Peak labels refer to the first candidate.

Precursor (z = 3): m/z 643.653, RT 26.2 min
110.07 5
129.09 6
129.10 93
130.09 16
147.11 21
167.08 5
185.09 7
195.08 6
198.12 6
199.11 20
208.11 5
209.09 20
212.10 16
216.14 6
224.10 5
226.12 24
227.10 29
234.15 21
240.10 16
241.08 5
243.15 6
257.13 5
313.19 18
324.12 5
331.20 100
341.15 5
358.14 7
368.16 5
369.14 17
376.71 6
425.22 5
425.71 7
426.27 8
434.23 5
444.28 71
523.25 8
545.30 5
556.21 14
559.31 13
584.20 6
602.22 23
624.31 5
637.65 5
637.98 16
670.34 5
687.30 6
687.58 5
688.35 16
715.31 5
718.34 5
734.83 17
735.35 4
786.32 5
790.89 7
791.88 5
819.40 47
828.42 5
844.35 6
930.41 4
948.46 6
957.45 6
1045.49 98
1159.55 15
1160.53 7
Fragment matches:
147.11	y1+ +K
234.15	y2+ +S
331.20	y3+ +P
444.28	y4+ +L
559.31	y5+ +D
688.35	y6+ +E
819.40	y7+ +M
1045.49	y9+ +PE
523.25	y9++
1159.55	y10+ +N
129.10	y1-H2O+
130.09	y1-NH3+
216.14	y2-H2O+
313.19	y3-H2O+
426.27	y4-H2O+
670.34	y6-H2O+
240.10	b2-H2O+
241.08	b2-NH3+
368.16	b3-H2O+
369.14	b3-NH3+
624.31	b5-H2O+
434.23	b7-NH3++
734.83	b12-NH3++
637.65	precursor-H2O+++
637.98	precursor-NH3+++
167.08	internal-PS-H2O
185.09	internal-PS
199.11	internal-PE-CO
209.09	internal-PE-H2O
212.10	internal-NP
227.10	internal-PE
243.15	internal-KN
257.13	internal-QQ
341.15	internal-NPE
358.14	internal-PEM
602.22	internal-PEMED
What it could be:
* QEQQKKNPEMEDLPSK (prob. 99%)
Modifications: none
Formula: C80H133N23O30S
Calculated mass: 1927.9309 Da
Bond coverage: 9 of 15
Protein: Nuclear valosin-containing protein-like (NVL, O15381)
Position in protein: 494-509
Species: Homo sapiens
Order not fixed by the main ion series: Q1-K6, P8-E9

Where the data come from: The sample analysed here came from Homo sapiens. Fragmentation: HCD.